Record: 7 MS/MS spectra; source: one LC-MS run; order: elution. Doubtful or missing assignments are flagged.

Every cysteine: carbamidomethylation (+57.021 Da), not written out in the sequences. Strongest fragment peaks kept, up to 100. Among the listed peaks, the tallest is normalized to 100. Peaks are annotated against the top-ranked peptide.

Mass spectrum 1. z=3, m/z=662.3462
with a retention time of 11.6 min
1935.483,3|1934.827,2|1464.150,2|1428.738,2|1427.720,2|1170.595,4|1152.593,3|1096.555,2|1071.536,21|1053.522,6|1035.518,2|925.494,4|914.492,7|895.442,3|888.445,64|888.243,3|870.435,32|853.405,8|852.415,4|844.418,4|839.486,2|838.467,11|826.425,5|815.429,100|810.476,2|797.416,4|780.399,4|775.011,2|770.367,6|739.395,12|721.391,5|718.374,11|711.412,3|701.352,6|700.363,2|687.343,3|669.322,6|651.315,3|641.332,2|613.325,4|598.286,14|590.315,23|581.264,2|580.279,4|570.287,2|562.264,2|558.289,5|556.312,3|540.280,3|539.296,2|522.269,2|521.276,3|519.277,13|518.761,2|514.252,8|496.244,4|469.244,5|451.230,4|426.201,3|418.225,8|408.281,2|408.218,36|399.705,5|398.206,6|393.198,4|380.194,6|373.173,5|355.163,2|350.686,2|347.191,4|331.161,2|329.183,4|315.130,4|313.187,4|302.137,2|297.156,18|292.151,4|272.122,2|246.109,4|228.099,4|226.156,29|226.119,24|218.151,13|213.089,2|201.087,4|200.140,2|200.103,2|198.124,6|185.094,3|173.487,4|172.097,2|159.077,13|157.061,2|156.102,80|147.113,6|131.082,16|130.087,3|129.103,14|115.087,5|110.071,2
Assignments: 129.10 -> y1-18, 130.09 -> y1-17, 131.08 -> a2, 147.11 -> y1, 159.08 -> b2, 185.09 -> SP internal, 198.12 -> PQ-28 internal, 200.10 -> QA internal, 200.14 -> y2-18, 201.09 -> AE internal, 213.09 -> PD internal, 218.15 -> y2, 226.12 -> PQ internal, 226.16 -> PK internal, 228.10 -> b3-18, 246.11 -> b3, 272.12 -> SSP internal, 297.16 -> PQA internal, 302.14 -> TAE internal, 313.19 -> SPK internal, 315.13 -> b4-18, 329.18 -> y3-18, 347.19 -> y3, 350.69 -> y7-18^2+, 373.17 -> ATAE internal, 398.21 -> PQAT internal, 399.71 -> y8-17^2+, 408.22 -> y8^2+, 418.23 -> y4, 469.24 -> PQATA internal, 514.25 -> PDTK[+72.0211] internal, 519.28 -> y5, 540.28 -> b6-18, 558.29 -> b6, 590.32 -> y6, 598.29 -> PQATAE internal, 613.33 -> PDTK[+72.0211]V internal, 700.36 -> y7-18, 701.35 -> y7-17, 718.37 -> y7, 739.40 -> PKPDTK[+72.0211] internal, 770.37 -> b8, 797.42 -> y8-18, 815.43 -> y8, 853.41 -> b9-18, 914.49 -> y9, 1053.52 -> b10-18, 1071.54 -> b10, 1152.59 -> b11-18, 1170.60 -> b11
Suggested sequence: SASSPKPDTK[+72.0211]VPQATAEAK
Probability correct: 90%
Calculated monoisotopic mass: 1984.0113 Da | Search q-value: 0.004 | Observed mass: 1984.017 Da | Order not fixed by the main ion series: S1-A2, S4-K6, P7-D8, T9-K10

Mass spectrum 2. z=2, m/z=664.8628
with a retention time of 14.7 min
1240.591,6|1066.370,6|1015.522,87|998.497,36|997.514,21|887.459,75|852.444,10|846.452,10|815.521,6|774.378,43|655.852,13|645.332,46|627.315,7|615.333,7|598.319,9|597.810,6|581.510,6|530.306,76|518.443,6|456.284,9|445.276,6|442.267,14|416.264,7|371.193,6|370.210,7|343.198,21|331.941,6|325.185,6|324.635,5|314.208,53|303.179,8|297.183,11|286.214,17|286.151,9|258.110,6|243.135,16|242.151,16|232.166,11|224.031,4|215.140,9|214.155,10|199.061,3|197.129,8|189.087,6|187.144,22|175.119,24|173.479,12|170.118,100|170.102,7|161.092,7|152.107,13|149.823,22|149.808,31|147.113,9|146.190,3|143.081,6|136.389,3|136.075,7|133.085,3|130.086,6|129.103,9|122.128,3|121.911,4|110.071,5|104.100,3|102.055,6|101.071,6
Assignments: 101.07 -> immonium Q, 102.06 -> immonium E, 175.12 -> y1, 214.16 -> QL-28 internal, 215.14 -> LE-28 internal, 242.15 -> QL internal, 243.14 -> LE internal, 286.15 -> y2-17, 286.21 -> a2, 297.18 -> b2-17, 303.18 -> y2, 314.21 -> b2, 343.20 -> K[+86.0368]Q internal, 371.19 -> QLE internal, 416.26 -> y3, 442.27 -> b3, 456.28 -> K[+86.0368]QL internal, 530.31 -> y4, 615.33 -> y9^2+, 627.32 -> y5-18, 645.33 -> y5, 655.85 -> prec-18^2+, 774.38 -> y6, 887.46 -> y7, 997.51 -> y8-18, 998.50 -> y8-17, 1015.52 -> y8
Suggested sequence: VK[+86.0368]QLEDNIQR
Probability correct: 90%
Calculated monoisotopic mass: 1327.7096 Da | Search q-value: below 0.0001 | Observed mass: 1327.711 Da | Order not fixed by the main ion series: none

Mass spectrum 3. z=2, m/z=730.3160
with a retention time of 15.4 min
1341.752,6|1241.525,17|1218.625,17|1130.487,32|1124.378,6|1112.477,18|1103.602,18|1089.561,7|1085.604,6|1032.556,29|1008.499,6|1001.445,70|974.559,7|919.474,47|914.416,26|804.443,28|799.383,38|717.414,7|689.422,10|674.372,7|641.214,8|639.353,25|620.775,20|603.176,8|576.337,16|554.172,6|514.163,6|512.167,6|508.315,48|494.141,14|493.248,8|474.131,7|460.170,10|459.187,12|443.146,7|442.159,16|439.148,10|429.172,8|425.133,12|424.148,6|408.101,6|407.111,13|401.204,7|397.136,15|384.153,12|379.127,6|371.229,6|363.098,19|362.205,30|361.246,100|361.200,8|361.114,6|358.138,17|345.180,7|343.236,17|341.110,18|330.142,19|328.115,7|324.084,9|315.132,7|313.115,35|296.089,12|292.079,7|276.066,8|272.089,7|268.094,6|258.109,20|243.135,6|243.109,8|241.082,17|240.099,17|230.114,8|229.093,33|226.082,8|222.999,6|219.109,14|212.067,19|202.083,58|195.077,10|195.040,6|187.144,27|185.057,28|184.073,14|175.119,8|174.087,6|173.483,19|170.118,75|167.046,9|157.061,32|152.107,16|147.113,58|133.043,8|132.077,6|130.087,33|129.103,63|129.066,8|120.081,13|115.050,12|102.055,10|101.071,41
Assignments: 101.07 -> immonium Q, 102.06 -> immonium E, 120.08 -> immonium F, 129.10 -> y1-18, 130.09 -> y1-17, 133.04 -> immonium C(cam), 147.11 -> y1, 174.09 -> a2, 184.07 -> b2-18, 185.06 -> b2-17, 202.08 -> b2, 313.12 -> b3-17, 330.14 -> b3, 343.24 -> y2-18, 361.25 -> y2, 363.10 -> SDC internal, 439.15 -> CMF internal, 442.16 -> b4-17, 459.19 -> b4, 460.17 -> QESD internal, 493.25 -> MFK[+86.0368] internal, 494.14 -> SDCM internal, 508.32 -> y3, 554.17 -> DCMF internal, 620.78 -> y9-18^2+, 639.35 -> y4, 799.38 -> y5, 914.42 -> y6, 1001.45 -> y7, 1112.48 -> y8-18, 1130.49 -> y8, 1241.53 -> y9-17
Suggested sequence: SNQESDCMFK[+86.0368]K
Probability correct: 90%
Calculated monoisotopic mass: 1458.6119 Da | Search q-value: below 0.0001 | Observed mass: 1458.617 Da | Order not fixed by the main ion series: S1-N2

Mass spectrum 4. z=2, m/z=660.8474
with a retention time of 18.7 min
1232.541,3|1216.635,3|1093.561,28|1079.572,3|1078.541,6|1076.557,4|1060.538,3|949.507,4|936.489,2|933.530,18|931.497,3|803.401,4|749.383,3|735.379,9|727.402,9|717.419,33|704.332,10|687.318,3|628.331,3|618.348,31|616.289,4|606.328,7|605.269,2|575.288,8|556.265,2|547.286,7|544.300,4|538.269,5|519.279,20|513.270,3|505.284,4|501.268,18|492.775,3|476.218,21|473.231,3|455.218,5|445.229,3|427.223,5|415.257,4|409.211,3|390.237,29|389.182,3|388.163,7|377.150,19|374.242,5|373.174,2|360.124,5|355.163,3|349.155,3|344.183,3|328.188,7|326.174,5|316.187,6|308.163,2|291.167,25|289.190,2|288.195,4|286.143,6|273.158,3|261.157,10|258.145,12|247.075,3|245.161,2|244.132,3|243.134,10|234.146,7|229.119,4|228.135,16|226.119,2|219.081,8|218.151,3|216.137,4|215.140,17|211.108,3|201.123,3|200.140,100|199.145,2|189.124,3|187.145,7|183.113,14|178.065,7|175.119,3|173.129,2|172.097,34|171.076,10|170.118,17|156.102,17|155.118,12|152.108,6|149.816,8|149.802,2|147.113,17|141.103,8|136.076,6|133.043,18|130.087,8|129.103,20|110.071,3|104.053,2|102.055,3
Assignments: 102.06 -> immonium E, 104.05 -> immonium M, 129.10 -> y1-18, 130.09 -> y1-17, 147.11 -> y1, 215.14 -> a2, 243.13 -> b2, 244.13 -> y2-17, 261.16 -> y2, 344.18 -> a3, 374.24 -> y3, 505.28 -> y4, 606.33 -> y5, 735.38 -> y6, 931.50 -> y7-18, 949.51 -> y7, 1060.54 -> b8, 1078.54 -> y8
Suggested sequence: LEEK[+86.0368]ETMLNK
Probability correct: 40%
Observed mass: 1319.680 Da

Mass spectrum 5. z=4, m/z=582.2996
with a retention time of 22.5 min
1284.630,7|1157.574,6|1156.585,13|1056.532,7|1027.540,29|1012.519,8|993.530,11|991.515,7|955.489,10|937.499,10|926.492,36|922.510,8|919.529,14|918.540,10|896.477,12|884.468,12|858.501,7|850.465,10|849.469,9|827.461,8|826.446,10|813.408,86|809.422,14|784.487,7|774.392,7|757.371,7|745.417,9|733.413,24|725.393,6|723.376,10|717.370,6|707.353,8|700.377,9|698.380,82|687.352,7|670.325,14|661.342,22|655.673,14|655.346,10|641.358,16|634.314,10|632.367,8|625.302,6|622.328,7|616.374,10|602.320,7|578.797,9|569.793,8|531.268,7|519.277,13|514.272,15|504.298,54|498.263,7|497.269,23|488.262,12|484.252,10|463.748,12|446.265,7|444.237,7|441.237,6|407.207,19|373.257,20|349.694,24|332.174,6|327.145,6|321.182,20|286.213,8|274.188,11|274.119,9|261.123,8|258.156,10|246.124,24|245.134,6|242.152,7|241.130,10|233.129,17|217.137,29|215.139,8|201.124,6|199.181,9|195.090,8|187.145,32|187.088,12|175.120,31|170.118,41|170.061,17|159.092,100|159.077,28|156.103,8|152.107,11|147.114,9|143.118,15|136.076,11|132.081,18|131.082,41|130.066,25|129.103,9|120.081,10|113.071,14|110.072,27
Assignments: 110.07 -> immonium H, 131.08 -> a2, 159.08 -> b2, 159.09 -> immonium W, 175.12 -> y1, 187.15 -> TL-28 internal, 195.09 -> GH internal, 215.14 -> TL internal, 246.12 -> SW-28 internal, 258.16 -> TR internal, 274.12 -> SW internal, 274.19 -> y2, 321.18 -> y5^2+, 327.15 -> b3-18, 349.69 -> y6^2+, 373.26 -> y3, 407.21 -> y7^2+, 441.24 -> PEK[+86.0368] internal, 444.24 -> WTR internal, 463.75 -> y8^2+, 484.25 -> TRPE internal, 504.30 -> y4, 514.27 -> y9^2+, 531.27 -> SWTR internal, 569.79 -> y10-18^2+, 578.80 -> y10^2+, 634.31 -> y11-17^2+, 641.36 -> y5, 661.34 -> y16^3+, 698.38 -> y6, 723.38 -> y17^3+, 813.41 -> y7, 926.49 -> y8, 991.52 -> y16^2+, 1027.54 -> y9, 1156.59 -> y10, 1284.63 -> y11
Suggested sequence: ASWTRPEK[+86.0368]QETLDGHMVVR
Probability correct: 90%
Calculated monoisotopic mass: 2325.1536 Da | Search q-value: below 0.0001 | Observed mass: 2325.169 Da | Order not fixed by the main ion series: A1-S2, T4-K8

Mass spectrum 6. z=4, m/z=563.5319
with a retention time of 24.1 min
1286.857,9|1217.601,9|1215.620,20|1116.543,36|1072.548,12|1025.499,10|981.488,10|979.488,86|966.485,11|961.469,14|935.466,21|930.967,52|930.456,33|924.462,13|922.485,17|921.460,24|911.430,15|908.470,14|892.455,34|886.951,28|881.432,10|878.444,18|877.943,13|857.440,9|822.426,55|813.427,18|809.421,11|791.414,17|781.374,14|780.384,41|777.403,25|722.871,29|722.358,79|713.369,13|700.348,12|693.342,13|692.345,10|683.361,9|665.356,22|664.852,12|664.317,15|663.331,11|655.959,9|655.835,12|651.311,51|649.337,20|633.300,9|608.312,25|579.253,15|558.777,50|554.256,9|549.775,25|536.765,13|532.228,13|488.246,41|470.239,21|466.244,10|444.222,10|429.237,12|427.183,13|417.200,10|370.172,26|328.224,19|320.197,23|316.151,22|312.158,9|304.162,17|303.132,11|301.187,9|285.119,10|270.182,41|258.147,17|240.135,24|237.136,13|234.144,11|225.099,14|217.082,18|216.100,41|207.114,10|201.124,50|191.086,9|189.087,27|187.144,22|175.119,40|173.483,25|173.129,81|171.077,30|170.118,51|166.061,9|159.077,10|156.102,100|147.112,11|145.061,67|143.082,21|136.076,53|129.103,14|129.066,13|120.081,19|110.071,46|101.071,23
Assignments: no ion series assigned
Suggested sequence: no peptide assigned
Observed mass: 2250.098 Da

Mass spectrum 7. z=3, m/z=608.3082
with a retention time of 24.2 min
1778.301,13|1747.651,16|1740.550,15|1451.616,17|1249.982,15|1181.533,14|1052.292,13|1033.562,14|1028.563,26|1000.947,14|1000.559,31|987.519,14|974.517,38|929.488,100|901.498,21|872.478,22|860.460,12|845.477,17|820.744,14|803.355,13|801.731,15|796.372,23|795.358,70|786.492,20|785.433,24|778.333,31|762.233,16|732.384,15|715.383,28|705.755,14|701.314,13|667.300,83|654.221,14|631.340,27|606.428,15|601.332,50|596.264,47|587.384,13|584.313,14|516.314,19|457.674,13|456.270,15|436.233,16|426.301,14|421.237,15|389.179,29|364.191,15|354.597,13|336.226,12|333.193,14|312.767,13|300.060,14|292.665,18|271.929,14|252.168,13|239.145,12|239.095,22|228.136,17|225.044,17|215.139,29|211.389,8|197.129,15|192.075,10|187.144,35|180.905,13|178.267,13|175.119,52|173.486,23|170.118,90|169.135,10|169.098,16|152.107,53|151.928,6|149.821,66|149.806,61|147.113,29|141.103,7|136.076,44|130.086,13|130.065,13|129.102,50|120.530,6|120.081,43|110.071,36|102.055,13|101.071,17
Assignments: 101.07 -> immonium Q, 120.08 -> immonium F, 175.12 -> y1, 436.23 -> y3, 456.27 -> b3, 596.26 -> y4, 667.30 -> y5, 778.33 -> y6-17, 785.43 -> b5, 795.36 -> y6, 901.50 -> a7, 929.49 -> b7, 1000.56 -> a8, 1028.56 -> b8
Suggested sequence: RLWK[+86.0368]DSGVQACFNR
Probability correct: 90%
Calculated monoisotopic mass: 1821.8944 Da | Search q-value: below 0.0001 | Observed mass: 1821.903 Da | Order not fixed by the main ion series: R1-W3, K4-D5, S6-G7, F12-N13

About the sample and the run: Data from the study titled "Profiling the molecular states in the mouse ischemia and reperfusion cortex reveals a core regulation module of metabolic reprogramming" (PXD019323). The sample was prepared from Mus musculus. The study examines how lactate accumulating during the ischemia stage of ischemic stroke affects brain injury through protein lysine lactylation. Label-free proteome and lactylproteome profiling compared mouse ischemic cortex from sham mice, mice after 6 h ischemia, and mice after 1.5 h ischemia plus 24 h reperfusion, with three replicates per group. Proteins were cut into peptides with trypsin. Measured on Q Exactive Plus (HCD).